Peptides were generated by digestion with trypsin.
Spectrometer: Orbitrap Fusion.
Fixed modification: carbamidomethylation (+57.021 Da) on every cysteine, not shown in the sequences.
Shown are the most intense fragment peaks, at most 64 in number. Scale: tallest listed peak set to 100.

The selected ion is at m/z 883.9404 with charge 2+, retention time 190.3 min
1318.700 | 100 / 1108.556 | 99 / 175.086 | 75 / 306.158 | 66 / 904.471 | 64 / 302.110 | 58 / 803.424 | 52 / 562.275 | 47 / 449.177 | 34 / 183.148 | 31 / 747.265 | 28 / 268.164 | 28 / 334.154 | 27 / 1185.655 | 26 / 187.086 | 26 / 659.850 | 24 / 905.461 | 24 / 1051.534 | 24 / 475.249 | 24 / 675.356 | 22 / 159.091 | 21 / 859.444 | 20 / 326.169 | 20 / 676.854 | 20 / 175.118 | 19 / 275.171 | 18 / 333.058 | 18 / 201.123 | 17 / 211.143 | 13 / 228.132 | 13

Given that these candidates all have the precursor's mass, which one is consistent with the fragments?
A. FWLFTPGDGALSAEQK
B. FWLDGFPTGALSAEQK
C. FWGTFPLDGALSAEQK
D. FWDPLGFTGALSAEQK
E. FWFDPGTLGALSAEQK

D; FWDPLGFTGALSAEQK. Count the b and y ions that match: 6 for A, 7 for B, 6 for C, 12 for D and 6 for E.

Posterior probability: 99%
Labelled peaks: 159.091: imm. W; 183.148: internal PL-CO; 201.123: internal LS; 211.143: internal PL; 268.164: internal PLG; 275.171: y(2); 302.110: internal WD; 306.158: a(2); 326.169: internal DPL; 334.154: b(2); 449.177: b(3); 475.249: y(4); 562.275: y(5); 659.850: y(13)++; 675.356: y(6); 803.424: y(8); 904.471: y(9); 1051.534: y(10); 1108.556: y(11); 1318.700: y(13)